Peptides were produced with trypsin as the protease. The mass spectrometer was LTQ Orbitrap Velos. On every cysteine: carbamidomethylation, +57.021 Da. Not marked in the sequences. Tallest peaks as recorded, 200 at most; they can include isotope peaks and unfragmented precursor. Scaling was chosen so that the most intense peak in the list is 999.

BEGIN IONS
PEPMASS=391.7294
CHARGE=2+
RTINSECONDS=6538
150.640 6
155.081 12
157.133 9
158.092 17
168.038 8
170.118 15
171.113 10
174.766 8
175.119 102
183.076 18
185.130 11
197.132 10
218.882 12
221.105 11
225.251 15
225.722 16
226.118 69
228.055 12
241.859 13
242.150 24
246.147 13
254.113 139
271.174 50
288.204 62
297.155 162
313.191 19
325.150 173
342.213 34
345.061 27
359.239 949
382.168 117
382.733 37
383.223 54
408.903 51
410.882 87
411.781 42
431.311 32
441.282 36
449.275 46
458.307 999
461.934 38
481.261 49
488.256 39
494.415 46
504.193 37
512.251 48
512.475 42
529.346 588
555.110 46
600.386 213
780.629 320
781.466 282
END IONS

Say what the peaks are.
y1 = 175.119 | y2 = 288.204 | y3 = 359.239 | y4 = 458.307 | y5 = 529.346 | y6 = 600.386 | b2 = 183.076 | b3 = 254.113 | b4 = 325.150 | y1-17 = 158.092 | y2-17 = 271.174 | y3-17 = 342.213 | y4-17 = 441.282 | a2 = 155.081 | a3 = 226.118 | a4 = 297.155 | internal-AL-28 = 157.133 | internal-AV = 171.113 | internal-AL = 185.130 | internal-AAV = 242.150

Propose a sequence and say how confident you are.
[Gln->pyro-Glu]-QAAAVALR
Estimated confidence: 0.99
Next best: none

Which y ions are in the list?
y1, y2, y3, y4, y5 and y6.